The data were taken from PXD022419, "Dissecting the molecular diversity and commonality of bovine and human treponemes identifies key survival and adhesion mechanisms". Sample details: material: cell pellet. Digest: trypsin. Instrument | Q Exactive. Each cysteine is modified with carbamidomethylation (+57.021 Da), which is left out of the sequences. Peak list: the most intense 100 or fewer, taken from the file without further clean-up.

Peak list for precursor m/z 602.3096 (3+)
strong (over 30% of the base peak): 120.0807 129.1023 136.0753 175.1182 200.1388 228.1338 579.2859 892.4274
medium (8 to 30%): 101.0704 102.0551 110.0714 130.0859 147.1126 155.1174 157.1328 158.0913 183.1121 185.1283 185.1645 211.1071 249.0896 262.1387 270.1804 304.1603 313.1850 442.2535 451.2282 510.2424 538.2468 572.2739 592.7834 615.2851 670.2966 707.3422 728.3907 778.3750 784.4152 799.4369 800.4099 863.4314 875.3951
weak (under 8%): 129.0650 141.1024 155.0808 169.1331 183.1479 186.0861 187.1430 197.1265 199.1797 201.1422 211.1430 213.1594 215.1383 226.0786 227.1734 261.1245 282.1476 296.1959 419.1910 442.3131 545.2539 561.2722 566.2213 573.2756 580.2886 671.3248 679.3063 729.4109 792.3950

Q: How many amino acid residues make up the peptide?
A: 16 residues long.

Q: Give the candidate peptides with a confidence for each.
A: VGVSTENLINAQQFER
Estimated probability: 99%

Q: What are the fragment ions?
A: 101.0704 imm. Q, 102.0551 imm. E, 120.0807 imm. F, 129.1023 a2, 158.0913 y1-NH3, 175.1182 y1, 304.1603 y2, 451.2282 y3, 561.2722 y4-H2O, 579.2859 y4, 580.2886 y4 isotope, 670.2966 b7-NH3, 707.3422 y5, 778.3750 y6, 800.4099 b8, 875.3951 y7-NH3, 892.4274 y7

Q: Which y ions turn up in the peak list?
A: y1, y2, y3, y4, y5, y6 and y7.